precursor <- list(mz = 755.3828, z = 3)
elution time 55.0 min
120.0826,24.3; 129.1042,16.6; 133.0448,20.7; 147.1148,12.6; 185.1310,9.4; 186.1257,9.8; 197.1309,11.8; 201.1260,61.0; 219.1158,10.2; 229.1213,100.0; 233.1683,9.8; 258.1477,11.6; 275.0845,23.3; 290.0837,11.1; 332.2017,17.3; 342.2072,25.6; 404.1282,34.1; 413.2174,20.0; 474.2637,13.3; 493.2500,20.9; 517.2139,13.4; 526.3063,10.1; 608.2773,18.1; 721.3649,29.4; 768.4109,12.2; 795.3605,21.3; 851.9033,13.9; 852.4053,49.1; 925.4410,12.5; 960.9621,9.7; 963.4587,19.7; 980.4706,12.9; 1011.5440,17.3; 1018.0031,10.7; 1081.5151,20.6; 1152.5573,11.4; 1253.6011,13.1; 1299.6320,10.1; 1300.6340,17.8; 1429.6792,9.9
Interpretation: C[Carbamidomethyl]NELGKPVITATQMLDSMQK
ID confidence: 0.99
Modified residues: carbamidomethylation on C1 | Chemical formula: C94H162N26O32S3 | Monoisotopic mass: 2263.1011 Da | Bonds covered: 12 of 19 | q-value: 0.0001 | Species: Carnobacterium maltaromaticum | Observed mass: 2263.127 Da
Assignments: 147.1148: y1, 493.2500: y4, 608.2773: y5, 721.3649: y6, 852.4053: y7, 980.4706: y8, 1081.5151: y9, 1152.5573: y10, 1253.6011: y11, 275.0845: b2, 404.1282: b3, 517.2139: b4, 1011.5440: b9, 129.1042: y1-18, 258.1477: y2-17, 133.0448: a1
Another precursor seems to contribute: VELAFLC[Carbamidomethyl]ESSDELNQLHEK (3+), giving 229.1213: b2, 342.2072: b3, 413.2174: y3, 526.3063: y4, 768.4109: y6, 1299.6320: y11

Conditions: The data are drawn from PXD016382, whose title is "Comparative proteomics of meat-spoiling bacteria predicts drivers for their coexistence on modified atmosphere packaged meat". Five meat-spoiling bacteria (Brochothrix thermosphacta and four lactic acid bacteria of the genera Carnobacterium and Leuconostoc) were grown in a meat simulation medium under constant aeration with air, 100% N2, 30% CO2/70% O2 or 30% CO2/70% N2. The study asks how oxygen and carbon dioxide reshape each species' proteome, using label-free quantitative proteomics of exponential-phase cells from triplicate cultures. The sample: material: bacterial cells; medium: meat simulation medium; time: exponential growth phase. Proteins were proteolysed with trypsin. Tandem mass spectra were obtained on Q Exactive HF-X by means of HCD fragmentation.